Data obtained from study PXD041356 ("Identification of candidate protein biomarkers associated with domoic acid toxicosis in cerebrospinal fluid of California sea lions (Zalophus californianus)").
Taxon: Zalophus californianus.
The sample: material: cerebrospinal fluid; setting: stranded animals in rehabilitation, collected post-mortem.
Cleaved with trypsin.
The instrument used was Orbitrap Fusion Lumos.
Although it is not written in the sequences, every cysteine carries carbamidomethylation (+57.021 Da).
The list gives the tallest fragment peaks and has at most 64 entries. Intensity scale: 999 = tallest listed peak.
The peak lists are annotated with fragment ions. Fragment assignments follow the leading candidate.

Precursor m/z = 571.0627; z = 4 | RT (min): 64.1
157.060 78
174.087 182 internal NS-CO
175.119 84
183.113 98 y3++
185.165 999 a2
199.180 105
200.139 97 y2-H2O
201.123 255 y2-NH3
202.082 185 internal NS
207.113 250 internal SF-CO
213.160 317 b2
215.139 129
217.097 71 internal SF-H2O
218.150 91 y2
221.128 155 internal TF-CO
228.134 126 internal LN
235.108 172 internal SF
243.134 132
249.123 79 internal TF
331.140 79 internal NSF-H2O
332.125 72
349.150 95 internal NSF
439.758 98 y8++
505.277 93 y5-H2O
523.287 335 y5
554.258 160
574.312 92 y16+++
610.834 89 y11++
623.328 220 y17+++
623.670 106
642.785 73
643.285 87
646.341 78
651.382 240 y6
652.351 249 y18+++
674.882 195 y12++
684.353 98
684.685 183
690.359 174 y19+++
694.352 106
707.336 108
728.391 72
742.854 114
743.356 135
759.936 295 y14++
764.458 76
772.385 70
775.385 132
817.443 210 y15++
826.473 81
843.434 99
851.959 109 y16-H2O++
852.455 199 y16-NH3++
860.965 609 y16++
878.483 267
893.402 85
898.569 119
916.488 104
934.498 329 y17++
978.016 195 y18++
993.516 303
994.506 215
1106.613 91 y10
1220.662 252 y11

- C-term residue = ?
  Lysine (K).

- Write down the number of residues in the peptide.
  Its length is 21 residues.

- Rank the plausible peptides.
  VLNSFSDGLKNLDNLKGTFAK (confidence 99%)

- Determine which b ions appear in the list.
  b2.

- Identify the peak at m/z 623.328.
  It is y17+++ at m/z 623.328: the last 17 residues (FSDGLKNLDNLKGTFAK), charge 3+.